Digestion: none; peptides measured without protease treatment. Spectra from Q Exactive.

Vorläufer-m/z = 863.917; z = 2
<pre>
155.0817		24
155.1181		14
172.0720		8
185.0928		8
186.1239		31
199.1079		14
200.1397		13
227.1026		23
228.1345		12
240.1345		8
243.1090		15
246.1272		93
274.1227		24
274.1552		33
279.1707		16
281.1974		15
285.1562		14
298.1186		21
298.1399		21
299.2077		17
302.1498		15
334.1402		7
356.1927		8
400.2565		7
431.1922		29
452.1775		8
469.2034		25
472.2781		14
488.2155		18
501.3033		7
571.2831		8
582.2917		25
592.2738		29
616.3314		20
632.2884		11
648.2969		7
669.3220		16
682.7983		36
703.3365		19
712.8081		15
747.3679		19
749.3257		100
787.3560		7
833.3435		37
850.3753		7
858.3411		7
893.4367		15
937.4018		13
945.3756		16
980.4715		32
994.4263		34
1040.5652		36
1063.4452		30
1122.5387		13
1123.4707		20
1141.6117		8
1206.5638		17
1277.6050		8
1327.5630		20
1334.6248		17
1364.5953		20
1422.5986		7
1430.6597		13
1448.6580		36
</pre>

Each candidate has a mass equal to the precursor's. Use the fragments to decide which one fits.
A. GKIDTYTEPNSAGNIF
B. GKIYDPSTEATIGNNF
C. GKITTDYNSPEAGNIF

C (GKITTDYNSPEAGNIF). Totals of matched b and y ions: 7 for A, 3 for B and 13 for C.

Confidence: very high, 99%
Fragment ions: b2 at 186.1239, internal AGN at 243.1090, y2 at 279.1707, b3-H2O at 281.1974, internal GNI at 285.1562, internal PEA at 298.1399, b3 at 299.2077, internal AGNI at 356.1927, b4 at 400.2565, internal PEAGN at 469.2034, b5 at 501.3033, internal PEAGNI at 582.2917, b6 at 616.3314, y7 at 747.3679, b8 at 893.4367, b9 at 980.4715, b11 at 1206.5638, b12 at 1277.6050, b13 at 1334.6248, b14-H2O at 1430.6597, b14 at 1448.6580